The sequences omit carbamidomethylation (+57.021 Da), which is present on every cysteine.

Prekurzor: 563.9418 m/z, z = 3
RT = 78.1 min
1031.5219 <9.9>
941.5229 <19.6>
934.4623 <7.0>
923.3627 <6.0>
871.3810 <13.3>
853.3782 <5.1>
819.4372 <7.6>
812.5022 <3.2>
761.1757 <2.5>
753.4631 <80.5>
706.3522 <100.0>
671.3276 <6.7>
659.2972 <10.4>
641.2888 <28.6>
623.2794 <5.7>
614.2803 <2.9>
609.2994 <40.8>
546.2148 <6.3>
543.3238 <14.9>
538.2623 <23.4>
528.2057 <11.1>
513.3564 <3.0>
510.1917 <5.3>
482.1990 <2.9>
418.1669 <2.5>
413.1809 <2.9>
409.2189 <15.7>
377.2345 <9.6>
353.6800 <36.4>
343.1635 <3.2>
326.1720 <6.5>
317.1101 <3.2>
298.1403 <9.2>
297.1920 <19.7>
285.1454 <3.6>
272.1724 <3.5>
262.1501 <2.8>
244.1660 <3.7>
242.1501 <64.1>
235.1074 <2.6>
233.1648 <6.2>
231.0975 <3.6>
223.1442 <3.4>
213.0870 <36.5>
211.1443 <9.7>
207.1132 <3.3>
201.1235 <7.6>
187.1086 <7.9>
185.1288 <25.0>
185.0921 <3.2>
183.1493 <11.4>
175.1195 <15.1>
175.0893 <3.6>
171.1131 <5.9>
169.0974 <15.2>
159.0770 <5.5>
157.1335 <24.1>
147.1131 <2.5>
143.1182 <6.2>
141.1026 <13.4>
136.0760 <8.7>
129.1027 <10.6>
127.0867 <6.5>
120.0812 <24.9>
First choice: AGTGGSDLPDLPAEFSR - confident
Modifications: none; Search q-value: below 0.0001; Source protein: Peptidyl-prolyl cis-trans isomerase (Pden_1917, A1B3B7); Residues: 78-94; Protein's organism: Paracoccus denitrificans
Ion assignments:
ion	m/z
Imm-F	120.08
internal PA-CO	141.10
internal GT	159.08
internal PA	169.10
y1	175.12
internal LP-CO	183.15
internal PD-CO	185.09
internal FS-CO	207.11
internal LP	211.14
internal PD	213.09
internal FS	235.11
y2	262.15
internal PAE	298.14
internal GGSD	317.11
internal DLP	326.17
y6^2	353.68
y3	409.22
b6-H2O	413.18
b7-H2O	528.21
y4	538.26
b7	546.21
y5	609.30
b8-H2O	641.29
b8	659.30
y6	706.35
y7	819.44
b10-H2O	853.38
b10	871.38
y8	934.46
y9	1031.52
Looks chimeric with: ALGMPIASLPR (2+, m/z 563.33): b2 185.13, b3 242.15, y2 272.17, y5 543.32, y7 753.46, y9 941.52

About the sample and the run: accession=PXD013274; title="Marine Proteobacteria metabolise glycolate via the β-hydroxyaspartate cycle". Species of origin: Paracoccus denitrificans PD1222. Digestion: trypsin. The mass spectrometer used for acquisition was Q Exactive.